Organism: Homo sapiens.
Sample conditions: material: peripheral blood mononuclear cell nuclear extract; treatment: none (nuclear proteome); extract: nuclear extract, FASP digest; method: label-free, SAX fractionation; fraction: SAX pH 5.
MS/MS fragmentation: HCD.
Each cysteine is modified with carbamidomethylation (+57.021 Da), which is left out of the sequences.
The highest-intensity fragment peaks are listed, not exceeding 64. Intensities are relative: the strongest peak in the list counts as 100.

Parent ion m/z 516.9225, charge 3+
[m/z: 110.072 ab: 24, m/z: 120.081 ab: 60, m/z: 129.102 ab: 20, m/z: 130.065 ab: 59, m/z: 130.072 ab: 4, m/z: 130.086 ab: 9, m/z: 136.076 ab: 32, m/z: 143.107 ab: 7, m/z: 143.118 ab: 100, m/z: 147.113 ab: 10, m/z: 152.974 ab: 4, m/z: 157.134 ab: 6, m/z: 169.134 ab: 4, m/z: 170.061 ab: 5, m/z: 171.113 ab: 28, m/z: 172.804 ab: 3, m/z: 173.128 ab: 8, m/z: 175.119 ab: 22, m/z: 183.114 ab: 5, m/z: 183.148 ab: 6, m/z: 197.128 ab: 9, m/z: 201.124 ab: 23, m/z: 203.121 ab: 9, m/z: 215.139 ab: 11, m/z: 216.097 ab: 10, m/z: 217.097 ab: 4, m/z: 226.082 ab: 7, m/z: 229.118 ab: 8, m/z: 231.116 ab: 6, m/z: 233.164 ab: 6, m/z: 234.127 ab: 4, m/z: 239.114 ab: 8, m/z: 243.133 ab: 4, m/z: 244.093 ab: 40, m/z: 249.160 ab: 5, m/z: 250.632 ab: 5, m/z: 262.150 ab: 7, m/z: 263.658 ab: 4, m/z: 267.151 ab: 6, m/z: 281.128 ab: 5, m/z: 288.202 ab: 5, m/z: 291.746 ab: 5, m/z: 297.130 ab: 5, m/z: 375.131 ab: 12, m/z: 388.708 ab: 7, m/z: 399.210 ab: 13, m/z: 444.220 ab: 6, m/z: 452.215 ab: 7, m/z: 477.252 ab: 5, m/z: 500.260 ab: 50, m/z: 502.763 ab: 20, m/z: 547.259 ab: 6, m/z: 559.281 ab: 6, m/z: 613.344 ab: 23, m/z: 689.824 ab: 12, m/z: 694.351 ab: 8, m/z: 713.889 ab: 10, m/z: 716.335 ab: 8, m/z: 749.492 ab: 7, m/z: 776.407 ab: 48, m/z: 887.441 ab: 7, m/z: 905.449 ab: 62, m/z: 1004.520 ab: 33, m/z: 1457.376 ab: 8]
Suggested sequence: GLNEMVEYITHSR
Confidence: confident, 99%
Mods: none
From protein: Serine/threonine-protein phosphatase 2A 56 kDa regulatory subunit delta isoform (PPP2R5D, Q14738)
Ion assignments: imm(H) (110.072) | imm(Y) (136.076) | a2+ (143.118) | b2+ (171.113) | y1+ (175.119) | int. IT-H2O (197.128) | int. VE-CO (201.124) | int. MV-CO (203.121) | int. IT (215.139) | int. NE-CO (216.097) | int. NE-H2O (226.082) | int. VE (229.118) | int. MV (231.116) | int. TH (239.114) | int. NE (244.093) | y4++ (250.632) | y2+ (262.150) | int. NEM (375.131) | y6++ (388.708) | y3+ (399.210) | y7-H2O++ (444.220) | y4+ (500.260) | y8++ (502.763) | y9-H2O++ (559.281) | y5+ (613.344) | y11++ (689.824) | y6+ (776.407) | y7-H2O+ (887.441) | y7+ (905.449) | y8+ (1004.520)